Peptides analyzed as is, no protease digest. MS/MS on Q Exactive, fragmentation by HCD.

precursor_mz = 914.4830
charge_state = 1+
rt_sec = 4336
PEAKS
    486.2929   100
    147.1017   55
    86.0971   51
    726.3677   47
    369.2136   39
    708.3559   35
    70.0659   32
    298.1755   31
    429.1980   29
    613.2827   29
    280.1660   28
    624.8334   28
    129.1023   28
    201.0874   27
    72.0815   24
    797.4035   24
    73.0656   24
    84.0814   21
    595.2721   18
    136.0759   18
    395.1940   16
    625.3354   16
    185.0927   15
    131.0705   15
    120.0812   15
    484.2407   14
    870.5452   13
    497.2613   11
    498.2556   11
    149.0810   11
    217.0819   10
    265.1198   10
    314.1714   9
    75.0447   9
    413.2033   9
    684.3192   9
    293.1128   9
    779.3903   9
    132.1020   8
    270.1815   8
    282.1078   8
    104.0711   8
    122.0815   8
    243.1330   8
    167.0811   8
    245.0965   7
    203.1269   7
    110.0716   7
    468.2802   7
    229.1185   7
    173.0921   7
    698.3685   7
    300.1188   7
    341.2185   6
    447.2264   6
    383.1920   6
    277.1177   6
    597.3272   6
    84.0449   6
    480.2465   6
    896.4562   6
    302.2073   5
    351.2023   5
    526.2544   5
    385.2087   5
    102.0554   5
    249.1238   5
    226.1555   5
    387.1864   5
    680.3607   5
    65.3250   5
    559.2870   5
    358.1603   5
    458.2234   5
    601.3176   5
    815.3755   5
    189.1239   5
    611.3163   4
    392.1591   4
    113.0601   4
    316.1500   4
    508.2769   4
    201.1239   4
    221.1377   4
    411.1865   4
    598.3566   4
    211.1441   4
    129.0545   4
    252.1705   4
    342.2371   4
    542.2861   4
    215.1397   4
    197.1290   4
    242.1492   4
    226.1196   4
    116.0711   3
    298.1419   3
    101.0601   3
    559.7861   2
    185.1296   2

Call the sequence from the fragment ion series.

The precursor's neutral mass is 913.476 Da, given m/z 914.4830 and charge 1+.

Starting from water plus a proton (19.018), the y series reads from the C-terminus:
y2 189.1239: +170.1061 = maybe A + V, or G + L/I; order not shown
y3 302.2073: +113.0834 = L/I
y5 486.2929: +184.0856 = maybe P + S; order not shown
y6 601.3176: +115.0247 = D
From the end of the y ladder to the whole peptide (MH+): 313.17 = a gap that this step does not resolve

Starting from a proton (1.007), the b series reads from the N-terminus:
b2 201.0874: +200.0801 = maybe A + E, or C + P; order not shown
b3 314.1714: +113.0840 = L/I
b4 429.1980: +115.0266 = D
b5 526.2544: +97.0564 = P
b6 613.2827: +87.0283 = S
b7 726.3677: +113.0850 = L/I
b8 797.4035: +71.0358 = A
(MH+ - H2O) less the final b ion: 99.07 = V

Result: {200.0801}LDPSLAV, incomplete where a mass is shown. Read L as L or I.

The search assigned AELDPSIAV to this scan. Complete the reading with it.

- AE: calculated 200.080, observed 200.0801
Whole peptide: calculated 913.476 Da, measured 913.476.

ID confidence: 99%
Fragment ions: y2 = 189.1239, y3 = 302.2073, y5 = 486.2929, y6 = 601.3176, b2 = 201.0874, b3 = 314.1714, b4 = 429.1980, b5 = 526.2544, b6 = 613.2827, b7 = 726.3677, b8 = 797.4035, y5-H2O = 468.2802, b4-H2O = 411.1865, b6-H2O = 595.2721, b7-H2O = 708.3559, b8-H2O = 779.3903, a2 = 173.0921, a5 = 498.2556, a7 = 698.3685, int(PSI-H2O) = 280.1660, int(DPS-H2O) = 282.1078, int(PSI) = 298.1755, int(DPS) = 300.1188, int(ELD) = 358.1603, int(PSIA) = 369.2136, int(LDPS) = 413.2033, imm(P) = 70.0659, imm(V) = 72.0815, imm(E-H2O) = 84.0449, imm(L/I) = 86.0971, imm(E) = 102.0554